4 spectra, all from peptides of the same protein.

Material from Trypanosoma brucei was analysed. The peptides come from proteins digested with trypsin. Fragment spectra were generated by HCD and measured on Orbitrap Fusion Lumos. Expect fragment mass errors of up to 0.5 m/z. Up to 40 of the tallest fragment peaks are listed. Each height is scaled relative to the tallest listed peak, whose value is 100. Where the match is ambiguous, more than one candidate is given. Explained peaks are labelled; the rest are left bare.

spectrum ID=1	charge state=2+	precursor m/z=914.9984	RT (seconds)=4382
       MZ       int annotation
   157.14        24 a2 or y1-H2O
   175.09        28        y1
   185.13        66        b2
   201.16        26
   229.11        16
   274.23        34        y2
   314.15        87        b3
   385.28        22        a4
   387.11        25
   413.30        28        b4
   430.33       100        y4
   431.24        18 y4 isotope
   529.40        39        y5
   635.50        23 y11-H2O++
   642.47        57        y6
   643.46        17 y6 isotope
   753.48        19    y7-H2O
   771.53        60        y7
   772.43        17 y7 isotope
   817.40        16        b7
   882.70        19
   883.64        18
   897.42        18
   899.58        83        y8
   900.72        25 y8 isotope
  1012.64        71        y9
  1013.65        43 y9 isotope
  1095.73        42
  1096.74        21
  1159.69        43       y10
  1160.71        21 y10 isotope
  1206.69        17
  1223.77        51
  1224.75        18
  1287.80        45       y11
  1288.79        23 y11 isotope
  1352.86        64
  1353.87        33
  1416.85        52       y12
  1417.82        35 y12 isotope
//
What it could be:
#1 LAEVEQM[+15.9949]LQELVGVVR 99%

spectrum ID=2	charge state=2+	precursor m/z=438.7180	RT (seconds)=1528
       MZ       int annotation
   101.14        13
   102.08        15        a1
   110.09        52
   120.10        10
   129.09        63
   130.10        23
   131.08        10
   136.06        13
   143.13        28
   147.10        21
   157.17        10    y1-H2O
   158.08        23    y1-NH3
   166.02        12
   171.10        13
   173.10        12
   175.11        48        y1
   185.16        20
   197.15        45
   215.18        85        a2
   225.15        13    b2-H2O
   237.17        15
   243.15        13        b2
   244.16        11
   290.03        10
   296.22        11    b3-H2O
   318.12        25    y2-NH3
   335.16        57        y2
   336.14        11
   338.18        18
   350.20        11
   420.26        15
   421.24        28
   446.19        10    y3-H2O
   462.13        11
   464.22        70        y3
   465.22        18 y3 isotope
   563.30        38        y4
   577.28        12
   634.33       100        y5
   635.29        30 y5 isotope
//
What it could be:
#1 EIAVEC[+57.0215]R 99%

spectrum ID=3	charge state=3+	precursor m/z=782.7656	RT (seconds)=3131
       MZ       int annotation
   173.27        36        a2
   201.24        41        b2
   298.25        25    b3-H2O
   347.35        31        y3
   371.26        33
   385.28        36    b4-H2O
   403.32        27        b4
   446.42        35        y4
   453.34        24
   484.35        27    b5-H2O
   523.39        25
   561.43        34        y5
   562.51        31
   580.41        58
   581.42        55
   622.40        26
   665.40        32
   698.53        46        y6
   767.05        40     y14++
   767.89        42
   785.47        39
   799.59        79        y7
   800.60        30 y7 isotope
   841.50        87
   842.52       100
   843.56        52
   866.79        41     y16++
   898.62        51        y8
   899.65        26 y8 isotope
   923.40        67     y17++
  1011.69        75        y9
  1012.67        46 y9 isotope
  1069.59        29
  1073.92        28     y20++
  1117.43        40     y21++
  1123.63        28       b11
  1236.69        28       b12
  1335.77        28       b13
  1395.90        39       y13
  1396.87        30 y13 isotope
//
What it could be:
#1 LSDSVLAQHGDLVLVTHDVSLK 99%

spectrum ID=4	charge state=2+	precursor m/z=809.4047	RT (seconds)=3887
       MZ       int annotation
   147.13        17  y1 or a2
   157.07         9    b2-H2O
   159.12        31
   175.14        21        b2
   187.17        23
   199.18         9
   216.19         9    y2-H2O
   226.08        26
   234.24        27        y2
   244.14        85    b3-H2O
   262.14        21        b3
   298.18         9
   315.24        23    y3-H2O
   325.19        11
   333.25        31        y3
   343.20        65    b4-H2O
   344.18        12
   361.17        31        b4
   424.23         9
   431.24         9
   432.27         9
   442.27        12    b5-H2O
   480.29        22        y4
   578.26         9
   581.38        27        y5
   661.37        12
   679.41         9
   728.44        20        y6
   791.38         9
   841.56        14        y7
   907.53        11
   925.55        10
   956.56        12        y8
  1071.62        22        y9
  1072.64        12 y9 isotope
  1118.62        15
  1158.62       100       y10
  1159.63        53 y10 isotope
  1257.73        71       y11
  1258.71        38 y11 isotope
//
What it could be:
#1 SSSVVSDDLFTFVSK 99%

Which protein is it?
Uncharacterized protein (Tb03.25B21.30, Q57XK5).

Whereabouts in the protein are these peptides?
LAEVEQMLQELVGVVR (124-139), EIAVECR (346-352), SSSVVSDDLFTFVSK (651-665), LSDSVLAQHGDLVLVTHDVSLK (1045-1066).

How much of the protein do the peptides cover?
The sequence coverage is 60 of 1163 residues, equal to 5%.